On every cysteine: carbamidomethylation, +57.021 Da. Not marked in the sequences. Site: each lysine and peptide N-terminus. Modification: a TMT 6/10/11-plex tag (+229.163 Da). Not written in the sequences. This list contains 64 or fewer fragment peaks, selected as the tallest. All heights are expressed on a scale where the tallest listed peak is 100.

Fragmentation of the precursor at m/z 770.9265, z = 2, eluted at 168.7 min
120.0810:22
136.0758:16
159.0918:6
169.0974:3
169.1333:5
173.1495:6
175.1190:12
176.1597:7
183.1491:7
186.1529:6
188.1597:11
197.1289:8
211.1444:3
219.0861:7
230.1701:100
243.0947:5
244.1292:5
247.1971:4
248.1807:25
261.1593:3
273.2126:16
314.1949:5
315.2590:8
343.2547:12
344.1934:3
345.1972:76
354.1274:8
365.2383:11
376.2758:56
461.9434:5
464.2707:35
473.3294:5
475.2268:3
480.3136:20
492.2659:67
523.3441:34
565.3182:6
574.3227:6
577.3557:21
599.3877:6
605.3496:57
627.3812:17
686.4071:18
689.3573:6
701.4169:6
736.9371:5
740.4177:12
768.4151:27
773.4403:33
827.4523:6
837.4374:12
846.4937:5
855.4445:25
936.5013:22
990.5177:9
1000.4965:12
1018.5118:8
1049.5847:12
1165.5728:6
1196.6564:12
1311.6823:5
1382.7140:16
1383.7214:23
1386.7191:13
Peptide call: DFLYSYFK
Reliability: secure
Modified residues: only the fixed ones
Calculated mass: 1539.8379 Da
Mass error: +0.3 ppm
Matched intensity: 68%
Backbone bonds with an ion: 7 of 7
Taxon: Homo sapiens
Residues the ladder does not order: none
Assignments:
* 120.0810 = imm. F
* 136.0758 = imm. Y
* 230.1701 = tag ion
* 261.1593 = FL internal
* 345.1972 = b1
* 376.2758 = y1
* 464.2707 = a2
* 492.2659 = b2
* 523.3441 = y2
* 577.3557 = a3
* 605.3496 = b3
* 686.4071 = y3
* 740.4177 = a4
* 768.4151 = b4
* 773.4403 = y4
* 827.4523 = a5
* 837.4374 = b5-H2O
* 855.4445 = b5
* 936.5013 = y5
* 990.5177 = a6
* 1000.4965 = b6-H2O
* 1018.5118 = b6
* 1049.5847 = y6
* 1165.5728 = b7
* 1196.6564 = y7

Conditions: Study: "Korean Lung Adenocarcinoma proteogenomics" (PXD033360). The biological material was derived from Homo sapiens. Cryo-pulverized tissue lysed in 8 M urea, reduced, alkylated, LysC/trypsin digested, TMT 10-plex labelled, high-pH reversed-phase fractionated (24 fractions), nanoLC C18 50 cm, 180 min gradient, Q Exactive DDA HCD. Cleavage enzyme: trypsin. Instrument: Q Exactive, HCD.